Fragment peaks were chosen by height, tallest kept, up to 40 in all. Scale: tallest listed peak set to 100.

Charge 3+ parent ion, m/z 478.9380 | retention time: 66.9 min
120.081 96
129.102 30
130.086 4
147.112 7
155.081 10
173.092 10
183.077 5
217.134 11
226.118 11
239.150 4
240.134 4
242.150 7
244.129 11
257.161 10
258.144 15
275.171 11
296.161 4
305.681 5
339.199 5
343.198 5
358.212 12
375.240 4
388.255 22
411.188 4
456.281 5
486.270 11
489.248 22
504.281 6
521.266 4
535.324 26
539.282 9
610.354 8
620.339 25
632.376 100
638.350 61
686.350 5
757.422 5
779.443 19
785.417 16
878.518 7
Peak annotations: 147.112 -> y1; 275.171 -> y2; 388.255 -> y3; 535.324 -> y4; 632.376 -> y5; 779.443 -> y6; 878.518 -> y7; 129.102 -> y1-H2O; 130.086 -> y1-NH3; 257.161 -> y2-H2O; 258.144 -> y2-NH3; 183.077 -> b2-H2O; 296.161 -> b3-H2O; 411.188 -> b4-H2O; 539.282 -> b5-H2O; 638.350 -> b6-H2O; 785.417 -> b7-H2O; 173.092 -> a2; 242.150 -> int(LQ); 244.129 -> int(DK); 343.198 -> int(DKV); 358.212 -> int(PFL); 375.240 -> int(KVF); 456.281 -> int(LDKV); 486.270 -> int(PFLQ); 120.081 -> immonium F
Hits: {"EALDKVFPFLQK": "very strong, 99%"}
PTMs: none
Intensity explained: 81%
Cleavages seen: 7 of 11
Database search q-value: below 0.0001
Protein match: 6-phosphogluconate dehydrogenase, decarboxylating (SMACR_01516, A0A8S8ZE71)
Protein positions: 154-165
Observed mass: 1433.792 Da
Residues whose order the peaks leave open: E1-K5

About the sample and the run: Origin (species): Sordaria macrospora. The sample: strain: R19027 (wild type); genotype: wild type; genome: PRJNA391581; material: mycelium; time: 7 days; medium: BMM liquid medium; method: trypsin digestion, pH 8. The proteins underwent trypsin digestion.